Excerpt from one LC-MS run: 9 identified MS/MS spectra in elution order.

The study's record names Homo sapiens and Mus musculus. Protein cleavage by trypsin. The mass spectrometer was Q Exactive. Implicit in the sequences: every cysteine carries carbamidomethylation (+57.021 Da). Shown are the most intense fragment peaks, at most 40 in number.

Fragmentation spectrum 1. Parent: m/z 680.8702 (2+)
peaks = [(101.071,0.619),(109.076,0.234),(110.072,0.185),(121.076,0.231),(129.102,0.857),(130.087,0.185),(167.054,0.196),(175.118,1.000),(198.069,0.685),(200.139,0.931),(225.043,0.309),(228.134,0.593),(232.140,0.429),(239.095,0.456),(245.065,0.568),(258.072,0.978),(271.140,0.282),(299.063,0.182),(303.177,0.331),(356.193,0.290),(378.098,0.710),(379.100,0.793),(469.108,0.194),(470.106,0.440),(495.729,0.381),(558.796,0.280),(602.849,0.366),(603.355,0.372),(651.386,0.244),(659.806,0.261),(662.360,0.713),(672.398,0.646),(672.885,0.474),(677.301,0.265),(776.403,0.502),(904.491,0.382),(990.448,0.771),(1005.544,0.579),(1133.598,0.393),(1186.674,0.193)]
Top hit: NLQTKNPNYIR
Confidence: confident
Chemical formula: C59H97N19O18 | Measured neutral mass: 1359.726 Da
Assigned peaks: 175.12 = y1 | 200.14 = a2 | 662.36 = y5 | 101.07 = imm. Q | 228.13 = b2 | 1005.54 = y8 | 776.40 = y6 | 1133.60 = y9 | 904.49 = y7 | 356.19 = b3 | 558.80 = y9-NH3^2

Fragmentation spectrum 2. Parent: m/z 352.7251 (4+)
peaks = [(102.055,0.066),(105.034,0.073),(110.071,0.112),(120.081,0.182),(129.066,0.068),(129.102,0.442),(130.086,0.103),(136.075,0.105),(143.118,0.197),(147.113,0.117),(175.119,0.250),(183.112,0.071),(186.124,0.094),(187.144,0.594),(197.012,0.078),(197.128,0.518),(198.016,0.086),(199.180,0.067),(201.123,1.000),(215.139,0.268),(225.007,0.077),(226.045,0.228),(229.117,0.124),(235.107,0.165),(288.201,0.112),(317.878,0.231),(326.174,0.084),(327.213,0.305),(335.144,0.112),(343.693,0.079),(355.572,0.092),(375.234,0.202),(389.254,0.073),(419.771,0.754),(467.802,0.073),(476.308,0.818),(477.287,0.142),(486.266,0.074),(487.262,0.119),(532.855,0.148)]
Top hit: ELTLLGKPKRPR
Confidence: confident
Chemical formula: C63H114N20O16 | Measured neutral mass: 1406.871 Da
Assigned peaks: 476.31 = y8^2 | 419.77 = y7^2 | 327.21 = y5^2 | 215.14 = a2 | 175.12 = y1 | 317.88 = y8^3 | 532.86 = y9^2 | 355.57 = y9^3 | 326.17 = b3-H2O | 467.80 = y8-NH3^2 | 389.25 = y10^3 | 102.06 = a1

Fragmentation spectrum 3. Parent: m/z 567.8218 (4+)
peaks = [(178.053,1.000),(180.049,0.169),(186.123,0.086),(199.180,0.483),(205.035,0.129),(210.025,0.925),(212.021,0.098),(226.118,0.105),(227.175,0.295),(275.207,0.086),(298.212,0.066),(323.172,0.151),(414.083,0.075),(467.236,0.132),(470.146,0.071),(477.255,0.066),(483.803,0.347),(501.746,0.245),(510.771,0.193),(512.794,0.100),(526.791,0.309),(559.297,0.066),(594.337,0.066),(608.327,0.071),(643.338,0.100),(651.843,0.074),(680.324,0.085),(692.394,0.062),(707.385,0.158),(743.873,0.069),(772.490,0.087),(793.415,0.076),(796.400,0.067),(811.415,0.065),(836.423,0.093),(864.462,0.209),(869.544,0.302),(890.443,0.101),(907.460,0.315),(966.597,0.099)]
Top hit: NKKLEEGGPVYSPPAEVVVKK
Confidence: probable
Chemical formula: C103H170N26O31 | Measured neutral mass: 2267.258 Da
Assigned peaks: 483.80 = y9^2 | 526.79 = b10^2 | 869.54 = y8 | 226.12 = b2-NH3 | 966.60 = y9 | 772.49 = y7 | 275.21 = y2 | 186.12 = b3^2 | 651.84 = b12^2 | 608.33 = b11^2 | 477.26 = b9^2 | 298.21 = internal VVV

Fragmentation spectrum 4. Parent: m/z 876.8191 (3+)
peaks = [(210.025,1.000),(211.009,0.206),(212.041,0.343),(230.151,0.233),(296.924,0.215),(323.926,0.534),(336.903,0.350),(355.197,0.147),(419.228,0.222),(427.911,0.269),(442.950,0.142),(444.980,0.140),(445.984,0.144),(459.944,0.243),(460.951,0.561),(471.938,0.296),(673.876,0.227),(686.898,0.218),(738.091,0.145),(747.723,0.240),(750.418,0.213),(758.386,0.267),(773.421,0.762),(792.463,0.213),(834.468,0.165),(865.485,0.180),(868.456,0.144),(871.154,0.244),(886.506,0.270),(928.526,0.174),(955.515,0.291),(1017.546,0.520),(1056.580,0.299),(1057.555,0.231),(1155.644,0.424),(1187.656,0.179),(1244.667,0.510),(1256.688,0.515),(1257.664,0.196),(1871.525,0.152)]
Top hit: VLVERSAAETVTKGGIMLPEKSQGK
Confidence: probable
Chemical formula: C113H198N32O37S | Measured neutral mass: 2627.435 Da
Assigned peaks: 773.42 = y7 | 1017.55 = y9 | 1256.69 = b12 | 1244.67 = y12 | 1155.64 = b11 | 1056.58 = b10 | 886.51 = y8 | 871.15 = p-NH3^3 | 419.23 = y4 | 1187.66 = y11 | 928.53 = b18^2 | 355.20 = internal PEK

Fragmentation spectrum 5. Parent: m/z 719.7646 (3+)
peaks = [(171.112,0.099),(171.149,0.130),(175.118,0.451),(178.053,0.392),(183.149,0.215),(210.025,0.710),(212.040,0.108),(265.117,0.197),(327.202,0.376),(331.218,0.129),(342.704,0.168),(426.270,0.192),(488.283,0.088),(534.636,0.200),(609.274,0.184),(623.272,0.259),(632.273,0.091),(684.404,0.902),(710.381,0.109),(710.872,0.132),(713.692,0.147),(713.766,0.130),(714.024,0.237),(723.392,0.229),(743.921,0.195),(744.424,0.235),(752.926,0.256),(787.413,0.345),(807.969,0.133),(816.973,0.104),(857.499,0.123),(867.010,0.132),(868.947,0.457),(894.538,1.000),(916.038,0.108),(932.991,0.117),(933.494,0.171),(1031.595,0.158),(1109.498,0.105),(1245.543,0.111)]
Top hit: VVQVVKPHTPLIRFPDRR
Confidence: probable
Chemical formula: C99H165N31O23 | Measured neutral mass: 2156.272 Da
Assigned peaks: 175.12 = y1 | 327.20 = b3 | 752.93 = y12^2 | 744.42 = y12-H2O^2 13C | 743.92 = y12-H2O^2 | 426.27 = b4 | 807.97 = y13-H2O^2 | 171.15 = a2 | 713.77 = p-H2O^3 | 331.22 = y2 | 857.50 = y14-H2O^2 | 916.04 = y15^2 | 816.97 = y13^2
Apparently also in the isolation window: EYKYGAHNYHPLPVALER [z=3] - 488.28 = y4 | 684.40 = y6 | 894.54 = y8 | 1031.60 = y9

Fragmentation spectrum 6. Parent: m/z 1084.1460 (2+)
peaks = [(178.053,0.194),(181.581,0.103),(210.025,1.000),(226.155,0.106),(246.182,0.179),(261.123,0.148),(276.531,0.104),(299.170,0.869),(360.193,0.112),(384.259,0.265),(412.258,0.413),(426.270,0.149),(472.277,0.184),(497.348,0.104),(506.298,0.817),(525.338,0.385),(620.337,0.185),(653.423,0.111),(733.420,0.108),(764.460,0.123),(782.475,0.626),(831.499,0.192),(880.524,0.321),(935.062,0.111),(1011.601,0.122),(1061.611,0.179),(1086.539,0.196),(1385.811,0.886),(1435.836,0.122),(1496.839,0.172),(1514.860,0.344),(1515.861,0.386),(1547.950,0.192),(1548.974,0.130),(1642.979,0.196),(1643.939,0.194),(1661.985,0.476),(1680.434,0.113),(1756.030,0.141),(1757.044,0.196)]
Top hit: VAQILKEPKVAASVLNPYVK
Confidence: confident
Chemical formula: C101H171N25O27 | Measured neutral mass: 2166.277 Da
Assigned peaks: 1385.81 = y13 | 299.17 = b3 | 506.30 = y4 | 782.48 = b7 | 1661.99 = b16 | 412.26 = b4 | 1515.86 = y14 13C | 525.34 = b5 | 1514.86 = y14 | 384.26 = a4 | 1757.04 = y16 13C | 831.50 = b16^2 | 1547.95 = b15 | 620.34 = y5 | 246.18 = y2 | 1061.61 = y10 | 1496.84 = y14-H2O | 426.27 = internal AQIL | 261.12 = internal PY | 1756.03 = y16 | 764.46 = b7-H2O | 360.19 = internal PYV | 653.42 = b6 | 935.06 = y17^2 | 733.42 = y6 | 226.16 = internal PK

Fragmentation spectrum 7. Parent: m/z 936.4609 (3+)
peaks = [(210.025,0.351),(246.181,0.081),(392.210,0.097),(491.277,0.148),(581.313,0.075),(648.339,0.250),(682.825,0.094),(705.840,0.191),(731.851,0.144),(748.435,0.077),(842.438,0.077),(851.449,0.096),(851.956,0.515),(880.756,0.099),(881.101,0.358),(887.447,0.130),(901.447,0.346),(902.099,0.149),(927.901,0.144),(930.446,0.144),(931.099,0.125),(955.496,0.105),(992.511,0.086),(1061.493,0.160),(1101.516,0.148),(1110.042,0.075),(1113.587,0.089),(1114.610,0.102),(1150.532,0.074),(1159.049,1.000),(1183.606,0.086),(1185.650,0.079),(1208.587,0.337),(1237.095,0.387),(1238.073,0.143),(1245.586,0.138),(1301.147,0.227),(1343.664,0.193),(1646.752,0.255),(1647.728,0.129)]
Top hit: SMDNMTVRVPETVADARQSIDVGKTS
Confidence: probable
Chemical formula: C114H195N35O43S2 | Measured neutral mass: 2806.361 Da
Assigned peaks: 1159.05 = b21^2 | 1237.10 = b23^2 | 1208.59 = b22^2 | 1646.75 = b15 | 1301.15 = b24^2 | 1101.52 = b20^2 | 491.28 = y5 | 930.45 = p-H2O^3 | 887.45 = y17^2 | 392.21 = y4 | 581.31 = y11^2 | 1150.53 = b21-NH3^2

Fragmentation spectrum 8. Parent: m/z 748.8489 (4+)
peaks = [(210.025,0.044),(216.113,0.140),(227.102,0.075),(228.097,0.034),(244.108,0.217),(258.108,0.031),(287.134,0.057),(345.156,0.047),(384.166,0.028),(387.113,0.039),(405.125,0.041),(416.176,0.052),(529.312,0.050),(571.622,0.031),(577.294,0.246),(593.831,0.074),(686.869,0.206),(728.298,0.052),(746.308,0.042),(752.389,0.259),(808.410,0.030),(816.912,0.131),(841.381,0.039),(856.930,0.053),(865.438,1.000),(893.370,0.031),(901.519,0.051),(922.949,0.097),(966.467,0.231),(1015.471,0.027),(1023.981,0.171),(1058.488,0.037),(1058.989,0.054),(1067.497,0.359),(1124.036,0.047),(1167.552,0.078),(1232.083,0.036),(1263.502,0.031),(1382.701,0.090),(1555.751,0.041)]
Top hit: GWTGQESLSDSDPEMWELLQREKDR
Confidence: confident
Chemical formula: C127H194N36O46S | Measured neutral mass: 2991.366 Da
Assigned peaks: 865.44 = y13^2 | 1067.50 = y17^2 | 752.39 = y11^2 | 577.29 = y13^3 | 966.47 = y15^2 | 244.11 = b2 | 686.87 = y10^2 | 1023.98 = y16^2 | 216.11 = a2 | 816.91 = y12^2 | 922.95 = y14^2 | 1167.55 = y19^2 | 227.10 = internal PE | 593.83 = y9^2 | 287.13 = internal TGQ | 1058.99 = y17-NH3^2 | 856.93 = y13-NH3^2 | 416.18 = internal TGQE | 728.30 = b7-H2O | 529.31 = y8^2 | 1124.04 = y18^2 | 345.16 = b3 | 746.31 = b7 | 405.13 = internal SDSD | 841.38 = b8-H2O | 1058.49 = y17-H2O^2 | 1232.08 = y20^2 | 258.11 = internal QE | 1263.50 = b12 | 384.17 = b4-H2O | 1015.47 = y16-NH3^2

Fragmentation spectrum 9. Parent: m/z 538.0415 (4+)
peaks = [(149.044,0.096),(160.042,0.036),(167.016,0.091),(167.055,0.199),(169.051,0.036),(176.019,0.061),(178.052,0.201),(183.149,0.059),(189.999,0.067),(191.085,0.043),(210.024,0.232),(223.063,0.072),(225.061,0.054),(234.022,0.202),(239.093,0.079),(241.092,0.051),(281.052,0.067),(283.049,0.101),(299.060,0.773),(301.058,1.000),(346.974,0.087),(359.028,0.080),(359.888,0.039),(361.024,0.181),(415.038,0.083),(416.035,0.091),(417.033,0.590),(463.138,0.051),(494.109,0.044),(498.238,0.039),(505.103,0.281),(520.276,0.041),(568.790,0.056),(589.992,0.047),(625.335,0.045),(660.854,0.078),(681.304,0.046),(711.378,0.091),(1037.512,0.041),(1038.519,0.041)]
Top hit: MSPLSIVTALVDKIDMCKK
Confidence: probable
Chemical formula: C93H165N23O28S3 | Measured neutral mass: 2148.137 Da
Assigned peaks: 711.38 = y12^2 | 660.85 = y11^2 | 568.79 = y9^2 | 681.30 = y5 | 625.34 = y10^2 | 191.09 = a2 | 1038.52 = y8 13C | 1037.51 = y8 | 498.24 = b5-H2O